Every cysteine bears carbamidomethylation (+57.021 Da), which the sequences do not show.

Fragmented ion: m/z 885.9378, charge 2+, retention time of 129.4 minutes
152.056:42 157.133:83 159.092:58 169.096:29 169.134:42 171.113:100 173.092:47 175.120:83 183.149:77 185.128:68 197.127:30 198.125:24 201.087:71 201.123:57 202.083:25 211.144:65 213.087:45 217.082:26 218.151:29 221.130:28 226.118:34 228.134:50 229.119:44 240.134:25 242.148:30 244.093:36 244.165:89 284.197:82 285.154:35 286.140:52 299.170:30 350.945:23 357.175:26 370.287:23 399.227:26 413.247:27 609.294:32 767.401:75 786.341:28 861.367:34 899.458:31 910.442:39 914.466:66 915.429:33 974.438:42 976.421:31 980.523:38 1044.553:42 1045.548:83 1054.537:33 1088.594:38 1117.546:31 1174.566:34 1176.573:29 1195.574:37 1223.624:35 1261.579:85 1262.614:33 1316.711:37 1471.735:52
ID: AEVPLSEMFGYSTALR (confidence 90%)
Modifications: none | Formula: C79H123N19O25S | Mass error: -2.7 ppm | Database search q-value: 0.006 | Source protein: Elongation factor G 1 (fusA1, Q1LI29) | Residues: 654-669 | Neutral mass: 1769.861 Da
Peaks accounted for:
y11	1261.579
y1	175.120
y7	767.401
b2	201.087
y8	914.466
y13	1471.735
a2	173.092
y10	1174.566

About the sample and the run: The sample is from Cupriavidus metallidurans CH34. Recorded for this sample: medium: Tris-buffered mineral salt medium with sodium gluconate. The proteins had been digested by trypsin. Spectra were recorded on Orbitrap Exploris 480 using HCD fragmentation.